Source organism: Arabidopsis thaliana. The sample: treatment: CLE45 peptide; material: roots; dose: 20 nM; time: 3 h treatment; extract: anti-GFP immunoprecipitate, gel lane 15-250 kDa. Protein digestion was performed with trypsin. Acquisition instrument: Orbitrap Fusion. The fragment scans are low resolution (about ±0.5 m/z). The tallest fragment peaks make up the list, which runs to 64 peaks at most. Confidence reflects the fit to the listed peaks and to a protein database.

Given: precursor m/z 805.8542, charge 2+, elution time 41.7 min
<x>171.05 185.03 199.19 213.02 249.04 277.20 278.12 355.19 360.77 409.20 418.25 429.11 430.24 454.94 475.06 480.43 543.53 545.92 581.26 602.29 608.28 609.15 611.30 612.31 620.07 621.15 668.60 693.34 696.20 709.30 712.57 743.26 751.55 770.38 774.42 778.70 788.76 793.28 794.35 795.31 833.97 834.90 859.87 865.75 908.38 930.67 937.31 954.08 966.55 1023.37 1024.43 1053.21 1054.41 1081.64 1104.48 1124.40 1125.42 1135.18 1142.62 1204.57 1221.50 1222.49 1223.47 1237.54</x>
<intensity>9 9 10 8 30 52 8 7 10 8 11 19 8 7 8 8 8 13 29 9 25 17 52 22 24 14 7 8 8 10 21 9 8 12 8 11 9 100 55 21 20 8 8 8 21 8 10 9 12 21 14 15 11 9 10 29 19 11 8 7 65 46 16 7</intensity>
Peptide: FELPTDDPDYENR (99%)
PTMs: none
Precursor mass error: +2.6 ppm
Explained intensity: 51%
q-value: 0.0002
Precursor neutral mass: 1609.694 Da
What each peak is:
249.04  a2
277.20  b2
418.25  y3
454.94  y7^2+
581.26  y4
611.30  y10^2+
696.20  y5
793.28  y6
794.35  y6 iso1
908.38  y7
1023.37  y8
1024.43  y8 iso1
1124.40  y9
1125.42  y9 iso1
1204.57  y10-NH3
1221.50  y10
1222.49  y10 iso1